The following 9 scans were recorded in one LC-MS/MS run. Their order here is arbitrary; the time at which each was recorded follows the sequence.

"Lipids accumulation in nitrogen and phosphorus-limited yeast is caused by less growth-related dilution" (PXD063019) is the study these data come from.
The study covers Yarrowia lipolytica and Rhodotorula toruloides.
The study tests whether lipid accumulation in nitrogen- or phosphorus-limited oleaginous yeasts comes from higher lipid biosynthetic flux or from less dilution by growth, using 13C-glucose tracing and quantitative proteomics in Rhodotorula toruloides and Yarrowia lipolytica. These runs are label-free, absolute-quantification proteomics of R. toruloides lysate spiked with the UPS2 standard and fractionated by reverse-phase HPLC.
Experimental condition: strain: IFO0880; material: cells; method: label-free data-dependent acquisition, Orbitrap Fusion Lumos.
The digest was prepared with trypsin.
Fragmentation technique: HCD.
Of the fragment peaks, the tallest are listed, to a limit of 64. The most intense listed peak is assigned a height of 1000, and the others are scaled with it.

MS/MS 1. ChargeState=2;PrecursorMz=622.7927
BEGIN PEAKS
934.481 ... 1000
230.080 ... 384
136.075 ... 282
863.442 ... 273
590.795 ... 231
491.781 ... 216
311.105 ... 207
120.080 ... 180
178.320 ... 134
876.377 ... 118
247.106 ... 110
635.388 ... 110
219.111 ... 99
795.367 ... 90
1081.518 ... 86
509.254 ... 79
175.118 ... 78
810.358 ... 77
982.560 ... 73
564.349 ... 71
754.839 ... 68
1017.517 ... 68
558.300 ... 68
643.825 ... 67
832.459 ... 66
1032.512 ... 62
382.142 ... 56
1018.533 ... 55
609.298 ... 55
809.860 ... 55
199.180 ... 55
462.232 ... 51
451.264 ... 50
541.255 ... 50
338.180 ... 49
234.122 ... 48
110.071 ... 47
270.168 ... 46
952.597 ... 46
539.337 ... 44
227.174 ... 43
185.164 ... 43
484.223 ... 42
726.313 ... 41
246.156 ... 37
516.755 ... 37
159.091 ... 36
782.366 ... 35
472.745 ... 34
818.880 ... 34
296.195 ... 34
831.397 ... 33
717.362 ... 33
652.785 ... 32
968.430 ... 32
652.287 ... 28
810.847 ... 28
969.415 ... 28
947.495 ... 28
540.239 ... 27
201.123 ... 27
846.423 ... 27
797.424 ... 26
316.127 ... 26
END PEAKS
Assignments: Imm-Y 136.075, y1 175.118, int. LL-28 199.180, int. LL 227.174, b2-64 247.106, b2 311.105, y2 338.180, b3 382.142, y3 451.264, int. AC[+125.0477]AL 484.223, y8^2+ 541.255, y4 564.349, precursor-64^2+ 590.795, y5 635.388, y6-17 846.423, y6 863.442, y7 934.481, y8-64 1017.517, y8 1081.518
Call: YM[+15.9949]AC[+125.0477]ALLYR [0.99]
Elution time: 63.4 minutes

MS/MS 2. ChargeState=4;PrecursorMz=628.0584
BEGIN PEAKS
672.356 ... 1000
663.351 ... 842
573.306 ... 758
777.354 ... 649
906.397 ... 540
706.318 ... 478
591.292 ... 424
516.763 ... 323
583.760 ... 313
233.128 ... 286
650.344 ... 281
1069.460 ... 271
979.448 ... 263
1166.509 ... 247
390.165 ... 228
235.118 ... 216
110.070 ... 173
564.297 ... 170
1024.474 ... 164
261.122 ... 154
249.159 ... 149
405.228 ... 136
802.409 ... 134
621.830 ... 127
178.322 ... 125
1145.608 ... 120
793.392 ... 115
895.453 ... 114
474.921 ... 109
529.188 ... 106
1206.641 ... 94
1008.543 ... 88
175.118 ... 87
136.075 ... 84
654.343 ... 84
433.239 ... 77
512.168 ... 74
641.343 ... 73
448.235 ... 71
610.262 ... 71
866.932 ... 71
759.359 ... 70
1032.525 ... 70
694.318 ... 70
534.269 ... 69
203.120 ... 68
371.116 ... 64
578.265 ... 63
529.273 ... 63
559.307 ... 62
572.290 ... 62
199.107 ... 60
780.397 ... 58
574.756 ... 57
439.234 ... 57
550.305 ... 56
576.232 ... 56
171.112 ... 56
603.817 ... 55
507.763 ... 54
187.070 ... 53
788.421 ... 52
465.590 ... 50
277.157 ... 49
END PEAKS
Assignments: Imm-H 110.070, Imm-Y 136.075, int. PT-28 171.112, y1 175.118, int. AD 187.070, int. PT 199.107, y3^2+ 203.120, int. PY-28 233.128, b2 235.118, int. PY 261.122, int. PYE 390.165, y3 405.228, b10-18^2+ 507.763, b10^2+ 516.763, y4 534.269, b11-18^2+ 564.297, b11^2+ 573.306, y10-18^2+ 574.756, int. PYEAD 576.232, y10^2+ 583.760, y5 591.292, b12^2+ 621.830, b13-18^2+ 663.351, b13^2+ 672.356, y6 706.318, y7 777.354, b15^2+ 802.409, b16^2+ 866.932, y8 906.397, b10 1032.525, y9 1069.460, b11 1145.608, y10 1166.509
Call: HPTARPGVSEIPTPYEADGEVMR [0.99]
Elution time: 51.2 minutes

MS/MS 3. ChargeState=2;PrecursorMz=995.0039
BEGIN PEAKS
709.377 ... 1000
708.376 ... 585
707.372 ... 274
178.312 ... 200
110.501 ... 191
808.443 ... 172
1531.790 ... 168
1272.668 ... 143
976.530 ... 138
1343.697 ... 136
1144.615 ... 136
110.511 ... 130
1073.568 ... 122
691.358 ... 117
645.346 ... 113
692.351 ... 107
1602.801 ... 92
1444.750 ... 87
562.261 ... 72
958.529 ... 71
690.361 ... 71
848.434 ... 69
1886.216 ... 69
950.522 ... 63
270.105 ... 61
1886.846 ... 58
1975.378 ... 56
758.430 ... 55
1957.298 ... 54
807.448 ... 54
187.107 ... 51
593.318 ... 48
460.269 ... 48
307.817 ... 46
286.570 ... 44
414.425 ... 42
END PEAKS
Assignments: b3-18 270.105, y3 460.269, y5 645.346, y6 758.430, y8 958.529, y9 1073.568, y10 1144.615, y11 1272.668, y12 1343.697, y13 1444.750, y14 1531.790, y15 1602.801
Call: EASVASTAQADSLIGQWVR [0.99]
Elution time: 78.9 minutes

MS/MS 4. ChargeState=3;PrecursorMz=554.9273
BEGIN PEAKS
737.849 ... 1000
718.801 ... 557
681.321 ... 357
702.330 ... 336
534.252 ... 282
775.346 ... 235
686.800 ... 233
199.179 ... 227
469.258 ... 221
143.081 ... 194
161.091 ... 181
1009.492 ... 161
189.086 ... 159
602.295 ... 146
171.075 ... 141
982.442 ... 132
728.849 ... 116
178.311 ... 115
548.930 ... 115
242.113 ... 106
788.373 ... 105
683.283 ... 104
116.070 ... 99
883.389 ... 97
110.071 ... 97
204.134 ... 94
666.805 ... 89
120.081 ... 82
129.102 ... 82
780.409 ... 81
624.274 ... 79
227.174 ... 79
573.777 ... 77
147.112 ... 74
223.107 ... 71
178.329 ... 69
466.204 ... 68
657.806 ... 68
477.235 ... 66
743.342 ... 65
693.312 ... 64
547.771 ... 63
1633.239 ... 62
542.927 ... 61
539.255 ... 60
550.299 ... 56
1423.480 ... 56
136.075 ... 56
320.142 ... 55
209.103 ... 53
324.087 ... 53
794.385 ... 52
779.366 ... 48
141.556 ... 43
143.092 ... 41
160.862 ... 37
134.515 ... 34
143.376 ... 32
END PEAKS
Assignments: Imm-H 110.071, Imm-F 120.081, y1-18 129.102, int. AA 143.081, y1 147.112, a2 161.091, b2-18 171.075, b2 189.086, y2 204.134, b3-18 242.113, y5 477.235, y6 534.252, precursor-18^3+ 548.930, y12^2+ 573.777, y13^2+ 602.295, y14-18^2+ 657.806, y14^2+ 666.805, y7 681.321, y15^2+ 702.330, y16-18^2+ 728.849, y16^2+ 737.849, y17-18^2+ 779.366, y17^2+ 788.373, b10 883.389, y11 1009.492
Call: STAAEGHGTAVFGSGEGK [0.99]
Elution time: 26.4 minutes

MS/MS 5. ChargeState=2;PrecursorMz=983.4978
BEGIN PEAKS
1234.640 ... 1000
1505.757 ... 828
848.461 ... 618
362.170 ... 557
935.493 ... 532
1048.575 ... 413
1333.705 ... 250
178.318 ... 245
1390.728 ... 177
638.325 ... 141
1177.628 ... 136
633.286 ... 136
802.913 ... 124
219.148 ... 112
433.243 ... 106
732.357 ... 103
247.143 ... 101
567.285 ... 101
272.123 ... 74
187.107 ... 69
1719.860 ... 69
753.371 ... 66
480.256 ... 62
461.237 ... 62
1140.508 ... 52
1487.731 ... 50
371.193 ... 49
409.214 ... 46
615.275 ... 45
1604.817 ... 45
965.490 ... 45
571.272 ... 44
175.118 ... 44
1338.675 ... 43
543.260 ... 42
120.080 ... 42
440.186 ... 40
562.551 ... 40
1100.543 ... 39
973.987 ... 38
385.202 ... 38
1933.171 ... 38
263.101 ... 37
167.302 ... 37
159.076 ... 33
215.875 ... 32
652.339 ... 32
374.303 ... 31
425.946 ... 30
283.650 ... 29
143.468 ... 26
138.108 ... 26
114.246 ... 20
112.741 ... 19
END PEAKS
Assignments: Imm-F 120.080, int. AS 159.076, y1 175.118, a2 219.148, b2 247.143, int. FD 263.101, int. VDG 272.123, b3 362.170, int. VDGV 371.193, y3 409.214, a4 433.243, b4 461.237, y4 480.256, y5 567.285, b6-18 615.275, b6 633.286, y6 638.325, b7 732.357, y15^2+ 753.371, y16^2+ 802.913, y8 848.461, y9 935.493, y10 1048.575, y11 1177.628, y12 1234.640, y13 1333.705, y14 1390.728, y15-18 1487.731, y15 1505.757, y16 1604.817, y17 1719.860
Call: VFDVDGVGELSPIASAYAR [0.99]
Elution time: 79.2 minutes

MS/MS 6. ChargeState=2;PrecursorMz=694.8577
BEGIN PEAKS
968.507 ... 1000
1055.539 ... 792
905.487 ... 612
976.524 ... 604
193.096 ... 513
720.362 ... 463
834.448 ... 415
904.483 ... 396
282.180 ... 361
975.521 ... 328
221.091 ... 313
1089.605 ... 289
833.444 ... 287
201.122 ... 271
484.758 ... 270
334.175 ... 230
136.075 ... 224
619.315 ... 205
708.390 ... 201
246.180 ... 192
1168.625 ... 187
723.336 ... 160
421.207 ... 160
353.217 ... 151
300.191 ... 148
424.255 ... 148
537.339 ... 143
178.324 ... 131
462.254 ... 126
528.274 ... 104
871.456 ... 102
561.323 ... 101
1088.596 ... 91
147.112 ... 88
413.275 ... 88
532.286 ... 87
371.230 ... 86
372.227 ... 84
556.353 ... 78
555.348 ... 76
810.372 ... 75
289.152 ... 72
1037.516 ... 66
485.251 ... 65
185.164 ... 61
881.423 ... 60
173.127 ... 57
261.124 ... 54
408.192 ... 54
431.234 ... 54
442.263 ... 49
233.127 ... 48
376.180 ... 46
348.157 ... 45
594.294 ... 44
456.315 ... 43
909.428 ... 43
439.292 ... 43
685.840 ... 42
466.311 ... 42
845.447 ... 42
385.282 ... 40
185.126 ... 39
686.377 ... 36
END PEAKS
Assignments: Imm-Y 136.075, y1 147.112, a2 193.096, b2 221.091, int. PY-28 233.127, y2 246.180, int. PY 261.124, b3 334.175, int. SPY 348.157, int. PYF 408.192, b4 421.207, y4 462.254, y8^2+ 484.758, y9^2+ 528.274, y5 561.323, y6 708.390, int. PYFVTD 723.336, b7-18 810.372, y7 871.456, y8 968.507, y9-18 1037.516, y9 1055.539, y10 1168.625
Call: GYISPYFVTDVK [0.99]
Another precursor seems to contribute: LSVLAAITSTQQR (2+, m/z 694.40): b2 201.122, b3 300.191, b4 413.275, y3 431.234, y4 532.286, b6 555.348, y5 619.315, y6 720.362, y7 833.444, y8 904.483, y9 975.521, y10 1088.596
Elution time: 68.5 minutes

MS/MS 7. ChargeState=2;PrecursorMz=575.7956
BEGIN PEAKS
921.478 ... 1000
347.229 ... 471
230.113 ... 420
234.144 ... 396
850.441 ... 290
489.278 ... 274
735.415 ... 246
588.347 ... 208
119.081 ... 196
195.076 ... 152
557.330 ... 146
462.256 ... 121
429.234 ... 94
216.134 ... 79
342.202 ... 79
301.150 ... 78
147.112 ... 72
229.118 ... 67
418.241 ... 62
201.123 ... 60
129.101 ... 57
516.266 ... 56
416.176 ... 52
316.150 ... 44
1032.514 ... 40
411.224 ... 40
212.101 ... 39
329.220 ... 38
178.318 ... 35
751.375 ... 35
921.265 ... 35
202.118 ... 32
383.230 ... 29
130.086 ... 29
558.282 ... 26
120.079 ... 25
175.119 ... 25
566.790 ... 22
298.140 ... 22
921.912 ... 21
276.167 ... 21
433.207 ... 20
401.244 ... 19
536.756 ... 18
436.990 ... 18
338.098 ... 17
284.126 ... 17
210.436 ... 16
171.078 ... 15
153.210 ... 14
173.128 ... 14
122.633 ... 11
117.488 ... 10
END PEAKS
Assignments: Imm-F 120.079, y1 175.119, a2 202.118, b2-18 212.101, b2 230.113, y2 276.167, b3-17 284.126, b3 301.150, b4 416.176, y4 418.241, int. ADFV 433.207, y5 489.278, y10-18^2+ 516.266, precursor-18^2+ 566.790, y6 588.347, y7 735.415, y8 850.441, y9 921.478, y10-17 1032.514
Call: TQADFVAAATR [0.99]
Elution time: 39.5 minutes

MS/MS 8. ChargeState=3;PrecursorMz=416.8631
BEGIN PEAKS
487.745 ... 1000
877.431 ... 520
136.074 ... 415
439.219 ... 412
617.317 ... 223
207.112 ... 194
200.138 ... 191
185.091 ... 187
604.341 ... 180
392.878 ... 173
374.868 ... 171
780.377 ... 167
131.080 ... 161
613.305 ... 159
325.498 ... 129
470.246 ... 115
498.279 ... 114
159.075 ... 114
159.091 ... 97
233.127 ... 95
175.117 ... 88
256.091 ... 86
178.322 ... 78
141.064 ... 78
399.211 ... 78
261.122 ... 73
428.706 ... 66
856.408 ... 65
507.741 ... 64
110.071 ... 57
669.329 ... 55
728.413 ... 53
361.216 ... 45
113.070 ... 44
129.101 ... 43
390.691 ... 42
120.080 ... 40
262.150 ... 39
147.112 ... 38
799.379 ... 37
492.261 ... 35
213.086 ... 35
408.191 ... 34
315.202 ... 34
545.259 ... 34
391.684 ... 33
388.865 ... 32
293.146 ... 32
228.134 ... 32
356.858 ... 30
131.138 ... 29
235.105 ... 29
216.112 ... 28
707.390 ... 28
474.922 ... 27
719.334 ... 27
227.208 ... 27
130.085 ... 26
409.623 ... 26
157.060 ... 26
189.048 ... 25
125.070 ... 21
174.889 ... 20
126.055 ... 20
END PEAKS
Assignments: Imm-H 110.071, Imm-Y 136.074, Imm-W 159.091, y1 175.117, a2 207.112, b2 235.105, y3 361.216, y6-17^2+ 391.684, y7^2+ 428.706, y4 498.279, y9^2+ 507.741, y5 613.305, y6 799.379, y7 856.408
Call: AYSAGWDHSVR [0.95]
Another precursor seems to contribute: ASDPPYFAHSR (3+, m/z 416.53): b2 159.075, y2 262.150, y3 399.211, y4 470.246, y5 617.317, y6 780.377, y7 877.431
Elution time: 29.1 minutes

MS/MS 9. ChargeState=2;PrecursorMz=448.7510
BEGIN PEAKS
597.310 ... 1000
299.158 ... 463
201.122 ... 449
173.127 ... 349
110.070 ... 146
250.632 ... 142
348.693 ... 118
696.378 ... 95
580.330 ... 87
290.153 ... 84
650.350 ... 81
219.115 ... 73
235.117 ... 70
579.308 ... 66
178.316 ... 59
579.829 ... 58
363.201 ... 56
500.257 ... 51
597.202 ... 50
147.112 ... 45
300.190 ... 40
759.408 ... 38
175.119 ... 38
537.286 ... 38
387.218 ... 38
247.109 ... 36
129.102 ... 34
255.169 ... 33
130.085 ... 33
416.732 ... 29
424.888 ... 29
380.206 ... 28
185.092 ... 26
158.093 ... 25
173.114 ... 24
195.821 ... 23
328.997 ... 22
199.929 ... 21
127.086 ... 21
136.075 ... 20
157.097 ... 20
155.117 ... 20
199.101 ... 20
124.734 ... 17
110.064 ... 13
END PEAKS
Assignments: Imm-H 110.070, y1-17 158.093, a2 173.127, y1 175.119, b2 201.122, int. PH 235.117, y4^2+ 250.632, y5-18^2+ 290.153, y5^2+ 299.158, b3 300.190, y6^2+ 348.693, y3 363.201, y4 500.257, y5 597.310, y6 696.378
Call: SLVPHTSR [0.98]
Elution time: 20.6 minutes